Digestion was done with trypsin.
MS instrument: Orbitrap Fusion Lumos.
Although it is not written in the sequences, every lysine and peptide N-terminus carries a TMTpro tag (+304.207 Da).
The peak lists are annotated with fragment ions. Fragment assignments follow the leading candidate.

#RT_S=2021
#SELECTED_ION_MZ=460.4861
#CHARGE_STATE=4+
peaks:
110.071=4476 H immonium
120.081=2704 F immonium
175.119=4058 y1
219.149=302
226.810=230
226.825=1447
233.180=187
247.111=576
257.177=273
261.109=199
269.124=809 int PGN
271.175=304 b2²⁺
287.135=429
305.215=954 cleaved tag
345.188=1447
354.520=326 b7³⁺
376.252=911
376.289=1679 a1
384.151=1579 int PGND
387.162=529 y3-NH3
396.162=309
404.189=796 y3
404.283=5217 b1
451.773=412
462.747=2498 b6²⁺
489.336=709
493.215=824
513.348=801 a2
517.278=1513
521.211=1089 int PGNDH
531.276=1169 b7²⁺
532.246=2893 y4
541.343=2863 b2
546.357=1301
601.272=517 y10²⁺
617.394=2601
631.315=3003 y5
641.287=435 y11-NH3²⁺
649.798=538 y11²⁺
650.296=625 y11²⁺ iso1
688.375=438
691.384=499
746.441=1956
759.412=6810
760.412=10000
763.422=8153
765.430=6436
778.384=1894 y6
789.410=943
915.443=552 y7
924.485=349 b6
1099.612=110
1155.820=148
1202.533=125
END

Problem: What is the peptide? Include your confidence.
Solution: VHPGNDHFVQNDR
Confidence: very strong

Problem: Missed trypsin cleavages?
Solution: Count: 0.

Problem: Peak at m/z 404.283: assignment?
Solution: The ion b1 gives the peak at m/z 404.283; it corresponds to the first residue (V), charge 1+.